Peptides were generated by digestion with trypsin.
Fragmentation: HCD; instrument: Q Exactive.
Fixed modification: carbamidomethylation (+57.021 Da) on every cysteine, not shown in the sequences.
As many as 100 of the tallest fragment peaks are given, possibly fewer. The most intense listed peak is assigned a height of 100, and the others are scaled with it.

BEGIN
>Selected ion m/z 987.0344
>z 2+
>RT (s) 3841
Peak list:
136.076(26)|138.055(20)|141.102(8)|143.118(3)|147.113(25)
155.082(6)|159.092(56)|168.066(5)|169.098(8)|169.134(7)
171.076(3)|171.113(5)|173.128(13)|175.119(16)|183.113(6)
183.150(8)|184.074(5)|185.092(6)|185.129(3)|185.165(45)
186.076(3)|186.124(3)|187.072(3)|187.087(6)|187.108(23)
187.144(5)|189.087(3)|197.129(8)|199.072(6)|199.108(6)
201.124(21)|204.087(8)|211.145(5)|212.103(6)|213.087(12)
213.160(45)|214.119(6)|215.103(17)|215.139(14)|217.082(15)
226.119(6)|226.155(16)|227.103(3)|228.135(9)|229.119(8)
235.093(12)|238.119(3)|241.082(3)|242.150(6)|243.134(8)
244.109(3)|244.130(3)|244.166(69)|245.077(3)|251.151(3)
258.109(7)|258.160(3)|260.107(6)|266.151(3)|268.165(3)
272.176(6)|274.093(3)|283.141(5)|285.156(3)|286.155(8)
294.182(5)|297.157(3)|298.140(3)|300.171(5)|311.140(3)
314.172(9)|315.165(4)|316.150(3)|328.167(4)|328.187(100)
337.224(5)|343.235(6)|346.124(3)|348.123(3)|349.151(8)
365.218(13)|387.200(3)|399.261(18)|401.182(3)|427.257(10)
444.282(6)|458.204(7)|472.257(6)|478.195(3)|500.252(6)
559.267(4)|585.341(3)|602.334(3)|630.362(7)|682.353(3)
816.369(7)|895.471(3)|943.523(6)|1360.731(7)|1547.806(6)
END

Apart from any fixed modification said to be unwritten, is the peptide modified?
Negative.

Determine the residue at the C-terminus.
That is lysine (K).

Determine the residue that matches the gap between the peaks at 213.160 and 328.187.
Gap of 115.027 observed, consistent with residue mass 115.027 for aspartate (D).

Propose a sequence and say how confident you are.
IVDVWGFNVALEWTVPK
Est. probability: 99%
Next best: none close

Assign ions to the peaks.
328.187  b3
244.166  y2
159.092  Imm-W
185.165  a2
213.160  b2
147.113  y1
399.261  a4
226.155  y2-H2O
427.257  b4
314.172  int. VDV
458.204  int. DVWG
630.362  y5
1360.731  y12
943.523  y8
500.252  int. VDVW
343.235  y3
444.282  y4
387.200  int. WTV
285.156  int. NVA
401.182  int. DVW

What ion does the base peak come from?
Ion: b3. m/z: 328.187. Corresponds to the first 3 residues (IVD), charge 1+.

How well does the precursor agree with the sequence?
Expected m/z 987.0302; deviation +4.3 ppm.

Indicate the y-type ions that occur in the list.
y1, y2, y3, y4, y5, y8 and y12.